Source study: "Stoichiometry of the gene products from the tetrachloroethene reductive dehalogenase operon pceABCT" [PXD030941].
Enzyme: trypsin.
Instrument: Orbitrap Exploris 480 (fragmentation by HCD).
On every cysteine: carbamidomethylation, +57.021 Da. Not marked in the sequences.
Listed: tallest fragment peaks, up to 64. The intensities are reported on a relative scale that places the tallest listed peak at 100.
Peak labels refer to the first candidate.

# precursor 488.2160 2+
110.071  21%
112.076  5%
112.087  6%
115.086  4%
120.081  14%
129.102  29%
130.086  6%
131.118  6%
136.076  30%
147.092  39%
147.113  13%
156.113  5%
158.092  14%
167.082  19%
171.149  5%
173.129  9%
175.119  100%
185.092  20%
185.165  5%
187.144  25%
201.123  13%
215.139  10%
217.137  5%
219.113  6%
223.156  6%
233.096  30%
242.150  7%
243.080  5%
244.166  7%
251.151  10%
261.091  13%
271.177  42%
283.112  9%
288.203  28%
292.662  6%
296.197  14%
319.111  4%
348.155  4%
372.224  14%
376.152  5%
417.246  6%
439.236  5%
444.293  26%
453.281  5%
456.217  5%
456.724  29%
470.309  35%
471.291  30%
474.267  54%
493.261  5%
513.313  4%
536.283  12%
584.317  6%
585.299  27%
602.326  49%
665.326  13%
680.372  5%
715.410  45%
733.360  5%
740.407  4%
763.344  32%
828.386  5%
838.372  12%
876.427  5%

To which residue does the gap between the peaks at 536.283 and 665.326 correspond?
gap=129.043; residue=glutamate (E); residue mass=129.043

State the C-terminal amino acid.
That is arginine (R).

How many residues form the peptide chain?
The peptide has 7 residues.

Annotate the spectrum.
175.119 is y1 | 536.283 is y4 | 665.326 is y5 | 828.386 is y6 | 158.092 is y1-NH3 | 376.152 is b3-CH4SO | 283.112 is a2 | 456.217 is precursor-CH4SO++ | 112.087 is immonium R-NH3 | 120.081 is immonium F | 136.076 is immonium Y

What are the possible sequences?
M(+15.99)YEFVDR
Conf.: near certain, 99%
Not ruled out: none
Looks chimeric with: EMLQGELR, 2+, precursor 488.25. Ions: 261.091 is b2 | 288.203 is y2 | 417.246 is y3 | 474.267 is y4 | 602.326 is y5 | 715.410 is y6